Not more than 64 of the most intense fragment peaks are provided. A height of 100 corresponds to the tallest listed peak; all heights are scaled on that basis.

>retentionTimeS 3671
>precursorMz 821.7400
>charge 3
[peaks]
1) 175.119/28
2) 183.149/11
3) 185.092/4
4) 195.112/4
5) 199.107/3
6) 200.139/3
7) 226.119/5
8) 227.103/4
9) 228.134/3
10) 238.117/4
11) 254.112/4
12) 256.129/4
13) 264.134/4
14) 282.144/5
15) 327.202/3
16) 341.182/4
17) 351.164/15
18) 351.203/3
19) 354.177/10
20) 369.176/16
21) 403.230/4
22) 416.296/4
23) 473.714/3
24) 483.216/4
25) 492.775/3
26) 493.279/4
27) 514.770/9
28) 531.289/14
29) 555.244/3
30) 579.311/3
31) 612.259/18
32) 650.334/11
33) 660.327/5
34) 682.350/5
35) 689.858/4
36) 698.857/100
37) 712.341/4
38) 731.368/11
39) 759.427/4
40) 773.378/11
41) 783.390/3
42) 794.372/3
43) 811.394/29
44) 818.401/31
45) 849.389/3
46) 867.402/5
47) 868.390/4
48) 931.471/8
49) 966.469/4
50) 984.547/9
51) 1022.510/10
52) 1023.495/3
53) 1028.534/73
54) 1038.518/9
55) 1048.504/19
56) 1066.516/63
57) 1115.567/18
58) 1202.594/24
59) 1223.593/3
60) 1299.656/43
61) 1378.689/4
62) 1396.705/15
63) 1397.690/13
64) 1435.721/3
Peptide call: KAPAGQEEPGTPPSSPLSAEQLDR via the M+1 peak, probability 90%
PTMs: none | Monoisotopic mass: 2461.2085 Da | Share of listed intensity explained: 81% | Backbone bonds with an ion: 14 of 23 | Protein match: Uracil-DNA glycosylase (UNG, P13051) | Protein positions: 50-73 | Stretches of unproven order: K1-A2, P3-E7, P9-T11, P16-L17, L22-D23
Peak annotations: y13++ = 698.857, y9 = 1028.534, b11 = 1066.516, y12 = 1299.656, y7 = 818.401, b8 = 811.394, y1 = 175.119, y11 = 1202.594, b11-H2O = 1048.504, y10 = 1115.567, int(PAGQEE) = 612.259, int(PPSS) = 369.176, y13 = 1396.705, y4 = 531.289, y12++ = 650.334, y6 = 731.368, int(PAGQ) = 354.177, a11 = 1038.518, y9++ = 514.770, int(PPS) = 282.144, y5 = 660.327, int(PAG) = 226.119, b7 = 682.350, int(PGT-H2O) = 238.117, int(PAGQE) = 483.216, b20++ = 966.469, int(EP) = 227.103, y13-H2O = 1378.689, int(PP) = 195.112, int(PGT) = 256.129, y3 = 403.230, int(PS) = 185.092, y13-H2O++ = 689.858, int(PPS-H2O) = 264.134, int(PPSSPL) = 579.311, b8-NH3 = 794.372, b4-NH3 = 351.203, int(TP) = 199.107, b2 = 200.139

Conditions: In terms of species, the sample is from Homo sapiens. Sample conditions: material: cultured cells; fraction: HILIC fraction 14. For digestion, trypsin was used. Peptides were fragmented with HCD.